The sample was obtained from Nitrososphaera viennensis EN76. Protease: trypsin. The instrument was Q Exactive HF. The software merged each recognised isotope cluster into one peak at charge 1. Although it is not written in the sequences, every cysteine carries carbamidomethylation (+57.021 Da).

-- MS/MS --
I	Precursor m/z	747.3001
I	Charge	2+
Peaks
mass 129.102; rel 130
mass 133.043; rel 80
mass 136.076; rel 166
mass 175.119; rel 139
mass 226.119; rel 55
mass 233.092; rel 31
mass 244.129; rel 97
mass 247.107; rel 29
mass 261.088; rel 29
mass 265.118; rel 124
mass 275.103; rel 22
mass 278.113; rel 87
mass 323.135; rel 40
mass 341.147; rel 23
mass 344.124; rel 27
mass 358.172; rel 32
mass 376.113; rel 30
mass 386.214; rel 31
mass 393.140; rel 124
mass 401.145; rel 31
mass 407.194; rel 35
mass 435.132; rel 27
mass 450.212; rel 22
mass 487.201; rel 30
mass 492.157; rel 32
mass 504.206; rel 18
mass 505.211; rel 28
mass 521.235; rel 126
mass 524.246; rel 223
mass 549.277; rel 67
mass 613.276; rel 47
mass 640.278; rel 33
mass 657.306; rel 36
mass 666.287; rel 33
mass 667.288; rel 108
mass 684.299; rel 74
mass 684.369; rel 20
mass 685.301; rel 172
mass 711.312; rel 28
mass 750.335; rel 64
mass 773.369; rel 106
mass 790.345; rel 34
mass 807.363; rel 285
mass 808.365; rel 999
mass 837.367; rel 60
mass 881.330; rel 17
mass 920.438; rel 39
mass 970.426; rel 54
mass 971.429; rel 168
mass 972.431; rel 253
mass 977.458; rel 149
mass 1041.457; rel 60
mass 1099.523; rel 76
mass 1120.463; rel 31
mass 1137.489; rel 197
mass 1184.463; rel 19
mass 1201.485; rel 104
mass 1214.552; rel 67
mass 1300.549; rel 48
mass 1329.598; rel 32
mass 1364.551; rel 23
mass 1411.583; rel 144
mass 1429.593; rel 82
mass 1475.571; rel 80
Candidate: EYCGFSHYQM(+15.99)R - 99%
Mods: oxidation on M10 | Chemical formula: C64H88N18O20S2 | Calculated mass: 1492.5864 Da | Precursor mass error: -0.5 ppm | Share of listed intensity explained: 31% | Backbone bonds with an ion: 8 of 10 | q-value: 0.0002 | Protein match: Putative heme-copper oxidase subunit II (coxB, A0A060HPG5) | Location: 121-131 | Taxon: Nitrososphaera viennensis
Fragment assignments: 175.119 y1 | 450.212 y3 | 613.276 y4 | 750.335 y5 | 837.367 y6 | 1041.457 y8 | 521.235 y8^2 | 1201.485 y9 | 1364.551 y10 | 881.330 b7 | 386.214 y3-CH4SO | 549.277 y4-CH4SO | 773.369 y6-CH4SO | 920.438 y7-CH4SO | 977.458 y8-CH4SO | 1137.489 y9-CH4SO | 1184.463 y9-NH3 | 1300.549 y10-CH4SO | 275.103 b2-H2O | 435.132 b3-H2O | 492.157 b4-H2O | 265.118 a2 | 133.043 imm(C(cam)) | 136.076 imm(Y)